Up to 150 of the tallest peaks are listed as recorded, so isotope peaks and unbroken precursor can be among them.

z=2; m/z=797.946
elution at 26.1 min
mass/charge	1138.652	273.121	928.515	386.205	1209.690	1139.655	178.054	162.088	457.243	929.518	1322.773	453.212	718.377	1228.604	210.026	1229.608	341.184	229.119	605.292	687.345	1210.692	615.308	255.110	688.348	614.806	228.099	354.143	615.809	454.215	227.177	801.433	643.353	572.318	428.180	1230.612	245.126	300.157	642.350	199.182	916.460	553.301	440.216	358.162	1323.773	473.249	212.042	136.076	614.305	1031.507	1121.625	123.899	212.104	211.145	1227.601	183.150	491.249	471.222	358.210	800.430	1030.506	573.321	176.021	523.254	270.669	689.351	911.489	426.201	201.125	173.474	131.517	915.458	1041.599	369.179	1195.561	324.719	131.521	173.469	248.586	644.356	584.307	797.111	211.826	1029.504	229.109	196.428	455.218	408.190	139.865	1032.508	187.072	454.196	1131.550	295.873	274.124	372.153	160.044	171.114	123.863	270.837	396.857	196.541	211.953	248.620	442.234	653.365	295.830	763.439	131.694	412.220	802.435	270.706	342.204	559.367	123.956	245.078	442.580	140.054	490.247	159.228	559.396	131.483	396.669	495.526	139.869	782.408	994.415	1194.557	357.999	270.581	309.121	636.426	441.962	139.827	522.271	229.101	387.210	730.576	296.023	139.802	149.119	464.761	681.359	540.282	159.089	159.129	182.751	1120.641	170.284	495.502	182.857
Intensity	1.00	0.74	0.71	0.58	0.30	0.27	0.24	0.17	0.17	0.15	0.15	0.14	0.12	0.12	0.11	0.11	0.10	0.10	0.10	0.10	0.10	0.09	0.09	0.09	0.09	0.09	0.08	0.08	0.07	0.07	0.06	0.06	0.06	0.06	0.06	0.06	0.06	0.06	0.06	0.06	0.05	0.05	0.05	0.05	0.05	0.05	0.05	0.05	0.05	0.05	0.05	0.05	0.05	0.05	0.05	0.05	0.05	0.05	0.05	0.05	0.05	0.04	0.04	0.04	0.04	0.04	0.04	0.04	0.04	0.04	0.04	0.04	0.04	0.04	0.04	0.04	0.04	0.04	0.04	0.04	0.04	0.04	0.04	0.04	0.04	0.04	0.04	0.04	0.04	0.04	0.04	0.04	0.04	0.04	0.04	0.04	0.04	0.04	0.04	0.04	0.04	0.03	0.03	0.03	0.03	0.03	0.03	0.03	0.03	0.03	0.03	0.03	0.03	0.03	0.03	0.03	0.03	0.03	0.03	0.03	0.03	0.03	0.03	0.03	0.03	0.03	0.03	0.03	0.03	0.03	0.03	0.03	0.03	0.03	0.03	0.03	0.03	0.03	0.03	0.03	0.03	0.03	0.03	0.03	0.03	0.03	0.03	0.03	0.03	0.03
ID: (+57.02)-SQLAPIPIINDQTK (fair)
Neutral mass: 1593.877 Da
Fragment matches: 491.249 -> y4; 605.292 -> y5; 718.377 -> y6; 928.515 -> y8; 464.761 -> y8++; 1041.599 -> y9; 1138.652 -> y10; 1209.690 -> y11; 1322.773 -> y12; 273.121 -> b2; 386.205 -> b3; 457.243 -> b4; 911.489 -> y8-NH3; 1120.641 -> y10-H2O; 1121.625 -> y10-NH3; 255.110 -> b2-H2O; 369.179 -> b3-NH3; 440.216 -> b4-NH3; 245.126 -> a2; 358.210 -> a3; 183.150 -> PI-CO internal; 199.182 -> II-CO internal; 211.145 -> PI internal; 227.177 -> II internal; 471.222 -> INDQ internal; 553.301 -> PIIND internal; 681.359 -> PIINDQ internal; 274.124 -> b2 isotope; 387.210 -> b3 isotope; 929.518 -> y8 isotope; 1139.655 -> y10 isotope; 1210.692 -> y11 isotope; 1323.773 -> y12 isotope

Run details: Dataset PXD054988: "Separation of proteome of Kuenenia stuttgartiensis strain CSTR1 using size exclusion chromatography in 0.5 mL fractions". The sample was sourced from Candidatus Kuenenia stuttgartensis. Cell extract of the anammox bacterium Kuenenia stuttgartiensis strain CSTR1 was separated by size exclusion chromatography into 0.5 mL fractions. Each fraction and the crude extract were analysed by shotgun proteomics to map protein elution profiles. Digestion of the proteins employed trypsin. Acquired on Orbitrap Fusion with HCD.